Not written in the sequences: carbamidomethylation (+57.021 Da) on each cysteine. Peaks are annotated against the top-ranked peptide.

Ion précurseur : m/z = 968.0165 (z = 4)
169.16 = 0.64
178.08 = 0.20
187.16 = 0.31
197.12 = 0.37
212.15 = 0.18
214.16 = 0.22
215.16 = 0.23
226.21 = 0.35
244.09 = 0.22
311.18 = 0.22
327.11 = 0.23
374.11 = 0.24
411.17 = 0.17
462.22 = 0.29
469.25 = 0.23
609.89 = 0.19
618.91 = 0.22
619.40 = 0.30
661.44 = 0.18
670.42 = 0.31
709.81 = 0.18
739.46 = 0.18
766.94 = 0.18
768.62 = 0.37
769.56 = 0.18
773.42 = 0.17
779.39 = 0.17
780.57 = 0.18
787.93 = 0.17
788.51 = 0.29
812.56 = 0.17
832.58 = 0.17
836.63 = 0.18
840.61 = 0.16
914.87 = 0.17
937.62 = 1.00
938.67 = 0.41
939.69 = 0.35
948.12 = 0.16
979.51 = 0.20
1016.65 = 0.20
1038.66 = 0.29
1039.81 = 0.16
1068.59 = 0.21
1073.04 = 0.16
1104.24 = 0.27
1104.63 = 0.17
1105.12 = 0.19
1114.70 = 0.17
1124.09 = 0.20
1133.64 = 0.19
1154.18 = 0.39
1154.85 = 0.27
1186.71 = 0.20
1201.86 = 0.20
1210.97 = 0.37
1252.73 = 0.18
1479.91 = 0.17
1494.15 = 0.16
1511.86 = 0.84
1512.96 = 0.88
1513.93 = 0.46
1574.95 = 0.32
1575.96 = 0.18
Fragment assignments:
462.22,y4
670.42,y6 +HA
840.61,y8 +AV
937.62,y9 +P
469.25,y9^2+
1038.66,y10 +T
1511.86,y14
1104.24,y20^2+
215.16,b2 +VD
411.17,b4 +PV
187.16,a2
938.67,y9 isotope
1039.81,y10 isotope
1512.96,y14 isotope
Plausible peptides:
1. VDPVNFKLLSHSLLVTLACHLPNDFTPAVHASLDK (90%)
Precursor mass error: +0.6 ppm; Observed mass: 3868.037 Da; Order not fixed by the main ion series: V1-D2, P3-V4, N5-V15, T16-L21, P22-F25, A28-V29, H30-A31, S32-K35

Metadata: Peptides were produced with trypsin as the protease. Precursor fragmentation: HCD. The fragment scans are low resolution (about ±0.5 m/z).